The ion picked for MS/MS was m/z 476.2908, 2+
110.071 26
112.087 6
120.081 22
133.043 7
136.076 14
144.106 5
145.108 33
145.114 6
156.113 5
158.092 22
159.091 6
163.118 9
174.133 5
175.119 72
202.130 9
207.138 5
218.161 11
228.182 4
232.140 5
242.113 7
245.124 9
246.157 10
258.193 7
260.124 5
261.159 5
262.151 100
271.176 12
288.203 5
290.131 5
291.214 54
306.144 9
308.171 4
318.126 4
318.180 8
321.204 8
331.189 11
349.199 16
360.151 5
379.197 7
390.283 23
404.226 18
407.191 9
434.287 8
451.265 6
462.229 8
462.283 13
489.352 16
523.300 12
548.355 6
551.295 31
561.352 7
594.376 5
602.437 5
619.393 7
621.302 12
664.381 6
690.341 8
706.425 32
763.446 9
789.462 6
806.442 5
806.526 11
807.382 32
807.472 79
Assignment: [iTRAQ4plex]-TSAFILR
Match probability: 99%
Molecular formula: C41[13C]3H74N11[15N]O11
Calculated monoisotopic mass: 950.5671 Da
Intensity explained: 34%
Backbone bonds with an ion: 6 of 6
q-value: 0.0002
Source protein: Beta-glucuronidase (Gusb, P12265)
Residues: 613-619
Protein's organism: Mus musculus
Observed mass: 950.567 Da
Order not fixed by the main ion series: none
Explained peaks:
110.071 26 n/a
112.087 6 imm(R-17)
120.081 22 imm(F)
133.043 7 n/a
136.076 14 n/a
144.106 5 n/a
145.108 33 intact tag
145.114 6 n/a
156.113 5 n/a
158.092 22 y1-17
159.091 6 n/a
163.118 9 n/a
174.133 5 n/a
175.119 72 y1
202.130 9 n/a
207.138 5 n/a
218.161 11 a1
228.182 4 n/a
232.140 5 n/a
242.113 7 n/a
245.124 9 n/a
246.157 10 b1
258.193 7 n/a
260.124 5 n/a
261.159 5 n/a
262.151 100 n/a
271.176 12 y2-17
288.203 5 y2
290.131 5 n/a
291.214 54 n/a
306.144 9 int. SAF
308.171 4 n/a
318.126 4 n/a
318.180 8 n/a
321.204 8 n/a
331.189 11 n/a
349.199 16 n/a
360.151 5 n/a
379.197 7 n/a
390.283 23 n/a
404.226 18 b3
407.191 9 n/a
434.287 8 n/a
451.265 6 n/a
462.229 8 n/a
462.283 13 n/a
489.352 16 n/a
523.300 12 a4
548.355 6 y4
551.295 31 b4
561.352 7 n/a
594.376 5 n/a
602.437 5 n/a
619.393 7 y5
621.302 12 n/a
664.381 6 b5
690.341 8 n/a
706.425 32 y6
763.446 9 n/a
789.462 6 n/a
806.442 5 n/a
806.526 11 n/a
807.382 32 n/a
807.472 79 n/a

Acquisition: Biological source: Mus musculus. Sample conditions: material: sperm; itraq mix: Cmtm4 knockout and wild type. The protease here was trypsin. Instrument of acquisition: Q Exactive.